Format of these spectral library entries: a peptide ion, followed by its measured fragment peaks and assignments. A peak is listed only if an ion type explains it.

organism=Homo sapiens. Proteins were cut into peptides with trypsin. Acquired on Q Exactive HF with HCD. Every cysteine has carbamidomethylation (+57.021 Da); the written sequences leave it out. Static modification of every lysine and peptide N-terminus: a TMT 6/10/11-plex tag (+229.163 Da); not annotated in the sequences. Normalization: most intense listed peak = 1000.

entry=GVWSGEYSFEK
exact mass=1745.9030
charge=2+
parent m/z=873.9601
m/z|intensidad|asignación
120.0810|47|imm. F
136.0757|76|imm. Y
159.0917|71|imm. W
230.1703|1000|tag ion
259.1967|102|a1
287.1915|481|b1
358.2650|486|a2
376.2756|418|y1
386.2600|491|b2
505.3183|131|y2
544.3451|128|a3
572.3397|177|b3
631.3768|56|a4
652.3865|131|y3
659.3711|119|b4
716.3924|92|b5
739.4185|163|y4
817.4401|134|a6
845.4352|222|b6
902.4816|120|y5
980.5035|66|a7
1008.4985|107|b7
1088.5453|92|y7
1095.5300|91|b8
1175.5785|116|y8
1361.6577|64|y9
1371.6403|50|b10
Certainty: secure

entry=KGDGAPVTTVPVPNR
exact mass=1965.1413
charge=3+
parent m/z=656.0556
m/z|intensidad|asignación
169.1336|408|int. PV-28
175.1190|424|y1
197.1285|232|int. PV
212.1029|231|int. PN
230.1701|854|tag ion
272.1350|127|y2-17
369.1881|710|y3-17
380.2420|912|b3(2+)
386.2144|372|y3
408.7524|372|b4(2+)
444.2710|718|b5(2+)
492.7974|411|b6(2+)
542.3320|410|b7(2+)
565.3090|150|y5-17
582.3359|1000|y5
583.8504|300|b8-18(2+)
592.8557|195|b8(2+)
634.3745|273|b9-18(2+)
681.4047|151|y6
759.4752|227|b3
782.4520|247|y7
816.4977|189|b4
859.5399|376|a5
883.4992|395|y8
887.5350|392|b5
982.5677|137|y9
1079.6208|226|y10
1207.6804|199|y12
Certainty: secure

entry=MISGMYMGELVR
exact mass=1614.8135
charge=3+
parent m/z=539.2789
m/z|intensidad|asignación
136.0758|1000|imm. Y
158.0925|85|y1-17
175.1190|293|y1
187.0713|99|int. GE
230.1702|565|tag ion
257.1607|106|y2-17
300.1555|164|int. GEL
318.1120|108|int. MGE
333.2156|115|a1
361.2104|337|b1
387.2714|153|y3
474.2947|221|b2
561.3271|251|b3
573.3357|557|y5
600.3376|111|b4-18
618.3483|810|b4
704.3759|312|y6
721.3937|342|a5
749.3887|374|b5
867.4388|114|y7
Certainty: secure

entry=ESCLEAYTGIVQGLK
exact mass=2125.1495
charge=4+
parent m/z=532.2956
m/z|intensidad|asignación
136.0758|759|imm. Y
228.1344|65|int. VQ
230.1704|413|tag ion
243.1340|64|int. LE
247.1078|109|int. YT-18
265.1183|68|int. YT
272.1605|96|int. TGI
331.2173|61|a1
359.2128|162|b1
376.2758|1000|y1
446.2451|221|b2
489.3600|216|y2
546.3817|809|y3
578.2809|331|a3
588.2656|68|b3-18
606.2758|902|b3
657.4131|218|y4-17
674.4402|274|y4
691.3647|159|a4
719.3596|390|b4
773.5086|203|y5
820.4083|70|a5
848.4023|468|b5
919.4397|392|b6
1240.5715|57|b9
Certainty: secure